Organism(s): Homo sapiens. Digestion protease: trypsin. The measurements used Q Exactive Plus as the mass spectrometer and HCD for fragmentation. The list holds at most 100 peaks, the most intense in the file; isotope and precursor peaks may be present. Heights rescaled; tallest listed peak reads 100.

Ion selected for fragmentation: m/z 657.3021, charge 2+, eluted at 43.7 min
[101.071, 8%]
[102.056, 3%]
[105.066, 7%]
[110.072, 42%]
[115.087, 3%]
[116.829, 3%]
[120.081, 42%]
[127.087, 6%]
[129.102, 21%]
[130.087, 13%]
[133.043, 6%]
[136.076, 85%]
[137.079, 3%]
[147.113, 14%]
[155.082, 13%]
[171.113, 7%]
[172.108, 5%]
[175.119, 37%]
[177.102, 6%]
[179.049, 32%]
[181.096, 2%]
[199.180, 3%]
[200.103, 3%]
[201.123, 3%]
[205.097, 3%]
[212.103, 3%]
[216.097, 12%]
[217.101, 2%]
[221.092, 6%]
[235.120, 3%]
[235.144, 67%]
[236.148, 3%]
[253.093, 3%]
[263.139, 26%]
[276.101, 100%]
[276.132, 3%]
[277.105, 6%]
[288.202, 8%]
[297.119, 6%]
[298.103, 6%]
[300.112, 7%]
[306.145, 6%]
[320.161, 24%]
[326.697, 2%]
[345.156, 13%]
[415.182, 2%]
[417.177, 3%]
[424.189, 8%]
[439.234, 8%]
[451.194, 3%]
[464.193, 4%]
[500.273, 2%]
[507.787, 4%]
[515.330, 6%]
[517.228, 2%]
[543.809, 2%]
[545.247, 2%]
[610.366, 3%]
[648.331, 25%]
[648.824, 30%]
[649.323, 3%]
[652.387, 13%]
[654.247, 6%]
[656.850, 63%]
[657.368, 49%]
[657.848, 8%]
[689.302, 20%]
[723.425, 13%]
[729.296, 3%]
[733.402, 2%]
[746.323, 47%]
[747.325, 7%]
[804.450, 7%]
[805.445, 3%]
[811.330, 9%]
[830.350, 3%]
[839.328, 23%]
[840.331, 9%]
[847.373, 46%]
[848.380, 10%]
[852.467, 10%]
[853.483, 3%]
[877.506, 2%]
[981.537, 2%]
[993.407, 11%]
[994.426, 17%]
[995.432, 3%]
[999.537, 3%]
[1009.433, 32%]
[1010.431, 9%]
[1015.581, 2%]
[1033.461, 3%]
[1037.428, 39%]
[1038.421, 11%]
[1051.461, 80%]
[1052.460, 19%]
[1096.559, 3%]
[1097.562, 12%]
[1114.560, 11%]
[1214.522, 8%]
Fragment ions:
- y1, 175.119
- y3, 464.193
- y5, 689.302
- y5++, 345.156
- y6, 746.323
- y7, 847.373
- y7++, 424.189
- y9, 1051.461
- y10, 1214.522
- b2, 263.139
- b3, 320.161
- y6-NH3, 729.296
- y7-NH3, 830.350
- y7-H2O++, 415.182
- y9-H2O, 1033.461
- y9-H2O++, 517.228
- b9-NH3, 993.407
- a2, 235.144
- internal GP-CO, 127.087
- internal GP, 155.082
- internal GF-CO, 177.102
- internal GF, 205.097
- internal YG, 221.092
- internal GFT, 306.145
- immonium Q, 101.071
- immonium E, 102.056
- immonium F, 120.081
- immonium C(cam), 133.043
- immonium Y, 136.076
- immonium Y isotope, 137.079
- a2 isotope, 236.148
- y6 isotope, 747.325
- y7 isotope, 848.380
- y9 isotope, 1052.460
Putative peptide: VYGFTGPQC[Carbamidomethyl]ER
Confidence: very high
PTMs: carbamidomethylation on C9
Molecular formula: C57H84N16O18S
Calculated mass: 1312.5870 Da
Precursor error: +2.0 ppm
Share of listed intensity explained: 45%
Bonds covered: 8 of 10
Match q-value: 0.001
Species: Homo sapiens
Neutral mass: 1312.590 Da
Specificity: one end was not made by the enzyme
Order not fixed by the main ion series: P7-Q8, C9-E10